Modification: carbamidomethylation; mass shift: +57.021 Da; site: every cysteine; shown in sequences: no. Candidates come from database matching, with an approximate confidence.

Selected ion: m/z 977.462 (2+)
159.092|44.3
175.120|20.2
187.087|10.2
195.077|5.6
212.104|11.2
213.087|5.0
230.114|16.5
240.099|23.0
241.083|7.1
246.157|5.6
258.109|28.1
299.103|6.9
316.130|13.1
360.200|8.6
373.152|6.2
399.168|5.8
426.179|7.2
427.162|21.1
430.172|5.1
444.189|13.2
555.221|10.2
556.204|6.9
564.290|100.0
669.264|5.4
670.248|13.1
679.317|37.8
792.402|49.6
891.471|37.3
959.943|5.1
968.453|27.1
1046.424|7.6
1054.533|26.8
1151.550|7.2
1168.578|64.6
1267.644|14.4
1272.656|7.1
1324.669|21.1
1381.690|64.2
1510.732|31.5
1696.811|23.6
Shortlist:
1) QEWEGGVNYVIDGFNAR - 0.99
Modified residues: none
Elemental formula: C87H124N24O28
Monoisotopic mass: 1952.9017 Da
Intensity explained: 93%
Cleavages seen: 14 of 16
Protein: Short chain amide porin (NITINOP_3364, A0A0S4KWX2)
Organism: Candidatus Nitrospira
Peak annotations: 159.092 (immonium W); 175.120 (y1+); 230.114 (a2+); 240.099 (b2-H2O+); 241.083 (b2-NH3+); 246.157 (y2+); 258.109 (b2+); 316.130 (int EW); 360.200 (y3+); 373.152 (int WEG); 426.179 (b3-H2O+); 427.162 (b3-NH3+); 430.172 (int WEGG); 444.189 (b3+); 555.221 (b4-H2O+); 556.204 (b4-NH3+); 564.290 (y5+); 669.264 (b6-H2O+); 670.248 (b6-NH3+); 679.317 (y6+); 792.402 (y7+); 891.471 (y8+); 968.453 (precursor-H2O++); 1046.424 (b9-NH3+); 1054.533 (y9+); 1151.550 (y10-NH3+); 1168.578 (y10+); 1267.644 (y11+); 1324.669 (y12+); 1381.690 (y13+); 1510.732 (y14+); 1696.811 (y15+)

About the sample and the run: Sample species: Candidatus Nitrospira inopinata. Proteins were cut into peptides with trypsin. MS/MS on Q Exactive HF, fragmentation by HCD.